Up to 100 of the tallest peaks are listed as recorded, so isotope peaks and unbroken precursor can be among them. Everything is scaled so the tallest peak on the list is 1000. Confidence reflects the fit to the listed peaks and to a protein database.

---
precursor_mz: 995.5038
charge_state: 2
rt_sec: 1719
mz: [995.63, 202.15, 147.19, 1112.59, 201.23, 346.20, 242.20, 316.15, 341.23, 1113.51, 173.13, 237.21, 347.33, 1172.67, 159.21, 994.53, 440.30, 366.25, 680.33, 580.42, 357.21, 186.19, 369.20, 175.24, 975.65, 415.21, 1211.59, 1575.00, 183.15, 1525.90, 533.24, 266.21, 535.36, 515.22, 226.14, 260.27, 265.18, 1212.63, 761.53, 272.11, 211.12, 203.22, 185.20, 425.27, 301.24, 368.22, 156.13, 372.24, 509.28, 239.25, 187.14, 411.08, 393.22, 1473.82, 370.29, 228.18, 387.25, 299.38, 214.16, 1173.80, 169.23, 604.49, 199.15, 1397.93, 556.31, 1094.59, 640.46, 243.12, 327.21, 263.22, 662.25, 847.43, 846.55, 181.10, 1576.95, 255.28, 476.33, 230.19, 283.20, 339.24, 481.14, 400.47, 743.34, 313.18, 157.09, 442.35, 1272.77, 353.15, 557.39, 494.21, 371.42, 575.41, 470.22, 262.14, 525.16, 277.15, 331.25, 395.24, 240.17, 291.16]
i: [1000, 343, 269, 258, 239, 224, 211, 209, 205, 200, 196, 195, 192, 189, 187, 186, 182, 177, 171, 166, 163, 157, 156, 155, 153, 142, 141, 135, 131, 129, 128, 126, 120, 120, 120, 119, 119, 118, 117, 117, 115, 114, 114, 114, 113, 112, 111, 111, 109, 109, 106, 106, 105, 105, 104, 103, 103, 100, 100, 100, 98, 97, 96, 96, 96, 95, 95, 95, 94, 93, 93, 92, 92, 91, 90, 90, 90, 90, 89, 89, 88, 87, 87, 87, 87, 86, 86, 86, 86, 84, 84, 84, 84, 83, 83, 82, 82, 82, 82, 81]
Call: VTYTGASVVHENQAWSIK [99%]
PTMs: none
Error: -1.3 ppm
Intensity explained: 25%
Bond coverage: 13 of 17
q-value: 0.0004
Source protein: Basigin (LOC726060, A0A7M7IUP5)
Location: 25-42
Protein's organism: Apis mellifera
Neutral mass: 1988.993 Da
Order not shown by the fragments: V1-T2, Y3-T4, G5-A6, N12-Q13
Assignments: y_1 = 147.19, y_2 = 260.27, y_3 = 347.33, y_4 = 533.24, y_5 = 604.49, y_7 = 846.55, y_8 = 975.65, y_9 = 1112.59, y_10 = 1211.59, y_12 = 1397.93, y_14 = 1525.90, b_2 = 201.23, b_7 = 680.33, y_9-H2O = 1094.59, b_2-H2O = 183.15, b_3-H2O = 346.20, b_6-H2O = 575.41, b_7-H2O = 662.25, a_2 = 173.13, immonium W = 159.21, y_9 isotope = 1113.51, y_10 isotope = 1212.63

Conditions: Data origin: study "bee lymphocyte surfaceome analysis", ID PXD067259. The sample was taken from Apis mellifera. Conditions of this sample: material: hemocytes; extract: cell-surface tryptic shaving peptides. Enzymatic digestion was performed using trypsin. Fragmentation: HCD; instrument: Orbitrap Exploris 240. Low-resolution MS/MS; allow 0.5 m/z on fragment masses.